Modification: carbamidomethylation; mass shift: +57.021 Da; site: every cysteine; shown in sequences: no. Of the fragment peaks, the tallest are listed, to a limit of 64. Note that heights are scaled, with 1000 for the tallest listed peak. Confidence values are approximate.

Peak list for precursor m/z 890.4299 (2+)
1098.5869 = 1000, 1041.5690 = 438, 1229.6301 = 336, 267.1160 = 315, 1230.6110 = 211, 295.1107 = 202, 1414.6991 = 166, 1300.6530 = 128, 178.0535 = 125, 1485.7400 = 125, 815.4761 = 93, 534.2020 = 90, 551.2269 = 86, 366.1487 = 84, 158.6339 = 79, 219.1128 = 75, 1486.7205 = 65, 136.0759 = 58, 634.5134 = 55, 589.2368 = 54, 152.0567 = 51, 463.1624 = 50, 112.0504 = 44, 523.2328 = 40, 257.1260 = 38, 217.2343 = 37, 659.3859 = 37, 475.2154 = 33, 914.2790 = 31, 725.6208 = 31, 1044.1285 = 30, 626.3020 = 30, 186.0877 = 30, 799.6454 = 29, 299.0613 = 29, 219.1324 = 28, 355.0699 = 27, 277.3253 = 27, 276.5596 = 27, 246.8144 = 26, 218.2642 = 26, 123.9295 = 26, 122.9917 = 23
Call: YMANAMGPEGVRVNAIS, near certain
Elemental formula: C75H122N22O24S2 | Calculated monoisotopic mass: 1778.8444 Da | Precursor mass error: +0.5 ppm | Backbone bonds with an ion: 9 of 16 | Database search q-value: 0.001 | Measured neutral mass: 1778.845 Da | Specificity: one end was not made by the enzyme
Peak identities:
219.1324: y2
659.3859: y6
815.4761: y8
1041.5690: y10
1098.5869: y11
1229.6301: y12
1300.6530: y13
1414.6991: y14
1485.7400: y15
295.1107: b2
366.1487: b3
551.2269: b5
463.1624: b4-NH3
534.2020: b5-NH3
267.1160: a2
523.2328: a5
186.0877: internal AN
257.1260: internal ANA
136.0759: imm(Y)

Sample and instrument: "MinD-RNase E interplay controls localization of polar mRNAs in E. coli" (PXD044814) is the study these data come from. The sample was obtained from Escherichia coli. Conditions of this sample: strain: chi1488 (minicell-producing); material: minicells (cell poles); extract: anti-GFP pull-down of MS2-GFP-bound RNA, on-bead tryptic digest. Digestion: trypsin. The measurements were made on Q Exactive Plus. Note that fragments of known charge are reported as if singly charged.